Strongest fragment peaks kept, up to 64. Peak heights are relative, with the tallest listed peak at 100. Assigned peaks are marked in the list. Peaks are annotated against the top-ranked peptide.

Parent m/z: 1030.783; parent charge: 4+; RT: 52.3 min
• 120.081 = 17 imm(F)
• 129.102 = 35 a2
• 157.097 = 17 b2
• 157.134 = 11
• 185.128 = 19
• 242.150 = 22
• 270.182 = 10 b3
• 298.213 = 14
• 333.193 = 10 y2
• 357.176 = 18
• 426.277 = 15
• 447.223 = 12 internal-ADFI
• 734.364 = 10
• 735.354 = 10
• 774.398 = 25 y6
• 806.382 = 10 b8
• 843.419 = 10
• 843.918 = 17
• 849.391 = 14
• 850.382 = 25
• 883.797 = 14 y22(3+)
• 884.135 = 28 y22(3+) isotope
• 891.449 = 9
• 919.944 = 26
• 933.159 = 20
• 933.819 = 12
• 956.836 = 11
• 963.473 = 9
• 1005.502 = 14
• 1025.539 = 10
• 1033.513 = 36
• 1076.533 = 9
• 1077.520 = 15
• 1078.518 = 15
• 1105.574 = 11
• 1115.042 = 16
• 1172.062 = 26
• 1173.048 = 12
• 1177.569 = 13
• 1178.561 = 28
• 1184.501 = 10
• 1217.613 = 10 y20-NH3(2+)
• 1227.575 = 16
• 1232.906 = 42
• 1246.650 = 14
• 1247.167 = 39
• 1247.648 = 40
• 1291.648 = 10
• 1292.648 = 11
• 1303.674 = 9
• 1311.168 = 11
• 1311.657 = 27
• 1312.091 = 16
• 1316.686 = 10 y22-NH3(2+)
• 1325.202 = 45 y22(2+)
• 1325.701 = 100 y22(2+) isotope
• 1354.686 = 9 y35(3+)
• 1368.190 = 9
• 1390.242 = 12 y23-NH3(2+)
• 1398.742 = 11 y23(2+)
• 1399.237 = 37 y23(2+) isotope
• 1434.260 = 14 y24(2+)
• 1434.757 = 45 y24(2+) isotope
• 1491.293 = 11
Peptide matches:
1. GVLNSGFMADFIAFPTANYKEILYQQGQLKPNMVWK at M+1 (0.75)
2. GVLNSGFMADFIAFPTAN(deam)YKEILYQQGQLKPNMVWK (0.05)
Either deamidation, or the instrument picked a heavier isotope.
Precursor neutral mass: 4119.103 Da (M+1 peak)

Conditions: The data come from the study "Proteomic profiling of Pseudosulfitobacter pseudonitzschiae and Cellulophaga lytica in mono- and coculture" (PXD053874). Species listed for the study: Cellulophaga lytica and Pseudosulfitobacter pseudonitzschiae. Peptides were produced with trypsin as the protease. Fragment spectra were generated by HCD and measured on Orbitrap Exploris 480.